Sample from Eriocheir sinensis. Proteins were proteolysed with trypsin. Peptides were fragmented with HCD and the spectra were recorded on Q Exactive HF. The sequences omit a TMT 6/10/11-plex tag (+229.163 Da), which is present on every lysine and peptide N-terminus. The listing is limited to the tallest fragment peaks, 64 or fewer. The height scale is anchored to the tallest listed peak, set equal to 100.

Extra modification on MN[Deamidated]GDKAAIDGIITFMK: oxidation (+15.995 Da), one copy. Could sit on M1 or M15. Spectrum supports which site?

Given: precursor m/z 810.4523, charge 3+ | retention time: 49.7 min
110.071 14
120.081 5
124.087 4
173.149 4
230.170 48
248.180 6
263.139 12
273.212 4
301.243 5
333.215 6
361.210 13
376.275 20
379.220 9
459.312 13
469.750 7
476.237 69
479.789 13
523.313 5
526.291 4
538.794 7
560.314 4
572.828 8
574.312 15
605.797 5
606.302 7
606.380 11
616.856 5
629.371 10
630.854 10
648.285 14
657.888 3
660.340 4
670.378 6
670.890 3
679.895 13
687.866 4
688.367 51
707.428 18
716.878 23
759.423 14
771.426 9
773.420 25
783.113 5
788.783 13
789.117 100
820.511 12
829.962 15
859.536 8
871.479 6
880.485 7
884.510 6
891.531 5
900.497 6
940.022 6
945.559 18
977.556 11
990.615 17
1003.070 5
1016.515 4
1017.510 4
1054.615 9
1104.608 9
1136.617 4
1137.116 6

The modification must be on M15, not on M1, to fit b2 at 476.237, b9 2+ at 688.367 and b11 2+ at 773.420. Modification site M15, peptide MN[Deamidated]GDKAAIDGIITFM[Oxidation]K.

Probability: 99%
Peak labels:
y1 376.275
y2 523.313
y3 670.378
y4 771.426
y5 884.510
y7 1054.615
y12 2+ 891.531
y14 2+ 977.556
b1 361.210
b2 476.237
b4 648.285
b6 2+ 538.794
b7 2+ 574.312
b8 2+ 630.854
b9 2+ 688.367
b10 2+ 716.878
b11 2+ 773.420
b12 2+ 829.962
b13 2+ 880.485
y2-CH4SO 459.312
y3-CH4SO 606.380
y4-CH4SO 707.428
y5-CH4SO 820.511
y7-CH4SO 990.615
y12-CH4SO 2+ 859.536
y14-CH4SO 2+ 945.559
b13-H2O 2+ 871.479
a1 333.215
precursor-CH4SO 3+ 789.117
imm F 120.081
tag ion 230.170